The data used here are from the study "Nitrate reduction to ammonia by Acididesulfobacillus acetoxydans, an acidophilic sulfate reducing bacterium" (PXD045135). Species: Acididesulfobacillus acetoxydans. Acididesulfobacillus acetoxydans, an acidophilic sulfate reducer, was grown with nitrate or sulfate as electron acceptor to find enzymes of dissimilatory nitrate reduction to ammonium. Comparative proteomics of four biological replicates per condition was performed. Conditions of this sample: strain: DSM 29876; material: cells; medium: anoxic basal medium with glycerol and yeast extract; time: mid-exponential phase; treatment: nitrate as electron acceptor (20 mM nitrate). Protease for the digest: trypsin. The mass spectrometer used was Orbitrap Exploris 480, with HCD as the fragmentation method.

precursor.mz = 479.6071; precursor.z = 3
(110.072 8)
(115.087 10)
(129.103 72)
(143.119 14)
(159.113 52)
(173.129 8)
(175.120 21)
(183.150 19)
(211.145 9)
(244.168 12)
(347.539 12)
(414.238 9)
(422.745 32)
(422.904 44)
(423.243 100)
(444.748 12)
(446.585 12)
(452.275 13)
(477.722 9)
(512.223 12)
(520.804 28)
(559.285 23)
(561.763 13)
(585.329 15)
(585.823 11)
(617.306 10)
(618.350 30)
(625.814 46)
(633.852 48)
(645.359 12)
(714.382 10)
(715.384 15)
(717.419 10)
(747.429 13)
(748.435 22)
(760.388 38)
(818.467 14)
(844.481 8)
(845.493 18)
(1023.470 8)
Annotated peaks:
175.120: y(1)
452.275: y(8)++
520.804: y(9)++
585.329: y(10)++
633.852: y(11)++
422.904: y(11)+++
446.585: y(12)+++
143.119: a(2)
110.072: H immonium
Plausible peptides:
1) VAPEHVSSSVLRR (probable)
Monoisotopic mass: 1435.7896 Da | Explained intensity: 23% | Protein: UPF0313 protein CPE1196 (DEACI_0377, A0A8S0WH78) | Position in protein: 475-487 | Observed mass: 1435.799 Da | Residues the ladder does not order: V6-R12